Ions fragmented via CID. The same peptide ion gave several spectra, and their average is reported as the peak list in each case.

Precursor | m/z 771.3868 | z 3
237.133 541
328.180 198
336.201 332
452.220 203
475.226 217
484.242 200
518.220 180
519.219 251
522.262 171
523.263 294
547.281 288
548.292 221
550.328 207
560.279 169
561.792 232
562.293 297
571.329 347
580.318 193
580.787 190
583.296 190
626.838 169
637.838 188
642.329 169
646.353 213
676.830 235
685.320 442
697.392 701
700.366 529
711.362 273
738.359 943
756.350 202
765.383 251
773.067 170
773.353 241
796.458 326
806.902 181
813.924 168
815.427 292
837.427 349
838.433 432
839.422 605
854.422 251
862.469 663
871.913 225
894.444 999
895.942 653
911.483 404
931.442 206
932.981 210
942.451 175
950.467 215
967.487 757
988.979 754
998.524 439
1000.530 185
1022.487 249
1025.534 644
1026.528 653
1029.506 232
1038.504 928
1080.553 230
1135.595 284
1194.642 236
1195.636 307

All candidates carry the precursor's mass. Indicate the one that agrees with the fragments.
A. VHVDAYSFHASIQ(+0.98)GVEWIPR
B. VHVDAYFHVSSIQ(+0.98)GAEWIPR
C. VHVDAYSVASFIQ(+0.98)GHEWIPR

The answer is C. For the b and y ions, the match counts are 12 for A, 11 for B and 17 for C.

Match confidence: very strong, 99%
Peak assignments: 894.444 (y7), 738.359 (b14²⁺), 1038.504 (y18²⁺), 988.979 (y17²⁺), 895.942 (y15²⁺), 237.133 (b2), 700.366 (y5), 685.320 (b6), 837.427 (y6), 571.329 (y4), 336.201 (b3), 765.383 (p-H2O³⁺), 676.830 (y11-H2O²⁺), 1029.506 (b10), 931.442 (y16²⁺), 806.902 (b15²⁺), 942.451 (b9), 522.262 (b5), 560.279 (y9-NH3²⁺), 642.329 (y10²⁺)